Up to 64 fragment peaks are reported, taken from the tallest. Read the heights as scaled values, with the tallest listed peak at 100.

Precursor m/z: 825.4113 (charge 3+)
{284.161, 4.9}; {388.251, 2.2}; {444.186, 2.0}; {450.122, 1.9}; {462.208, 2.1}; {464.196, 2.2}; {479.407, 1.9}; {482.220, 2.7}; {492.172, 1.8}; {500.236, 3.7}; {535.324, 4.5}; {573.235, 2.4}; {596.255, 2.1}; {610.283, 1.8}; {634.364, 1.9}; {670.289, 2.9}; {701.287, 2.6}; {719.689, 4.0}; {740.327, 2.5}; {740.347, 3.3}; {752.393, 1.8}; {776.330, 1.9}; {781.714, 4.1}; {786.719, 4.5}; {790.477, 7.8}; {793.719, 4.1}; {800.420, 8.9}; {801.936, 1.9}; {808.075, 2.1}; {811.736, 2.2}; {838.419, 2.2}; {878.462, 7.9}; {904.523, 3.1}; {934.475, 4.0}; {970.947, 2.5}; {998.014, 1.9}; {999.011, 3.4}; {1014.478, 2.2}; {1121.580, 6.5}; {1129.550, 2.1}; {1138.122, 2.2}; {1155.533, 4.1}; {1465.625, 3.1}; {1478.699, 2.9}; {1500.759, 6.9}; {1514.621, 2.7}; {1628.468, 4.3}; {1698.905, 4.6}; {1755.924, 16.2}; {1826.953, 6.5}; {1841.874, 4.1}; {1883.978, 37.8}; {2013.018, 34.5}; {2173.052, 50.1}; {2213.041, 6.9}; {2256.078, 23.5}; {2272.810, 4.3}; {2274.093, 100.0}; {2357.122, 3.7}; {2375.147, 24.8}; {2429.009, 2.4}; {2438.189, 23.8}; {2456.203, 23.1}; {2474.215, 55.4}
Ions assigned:
388.251: y3
535.324: y4
790.477: y7
904.523: y8
1121.580: y10
1500.759: y13
800.420: y14^2
1698.905: y15
1755.924: y16
878.462: y16^2
1826.953: y17
1883.978: y18
2013.018: y19
2173.052: y20
2274.093: y21
2375.147: y22
776.330: b8
998.014: y19-18^2
2256.078: y21-18
2357.122: y22-18
284.161: b3-18
444.186: b4-18
573.235: b5-18
701.287: b7-18
2474.215: precursor
492.172: int TTC(cam)E
Sequence: VTTC(cam)EGAGVVHLEC(cam)GNGVVFLQK, probability 0.99
Modified residues: carbamidomethylation on C4 and carbamidomethylation on C14
Calculated monoisotopic mass: 2473.2094 Da
Precursor error: +1.1 ppm
Backbone bonds with an ion: 15 of 22
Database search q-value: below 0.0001
Measured neutral mass: 2473.212 Da

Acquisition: The digest was prepared with trypsin. Instrument of acquisition: timsTOF Pro.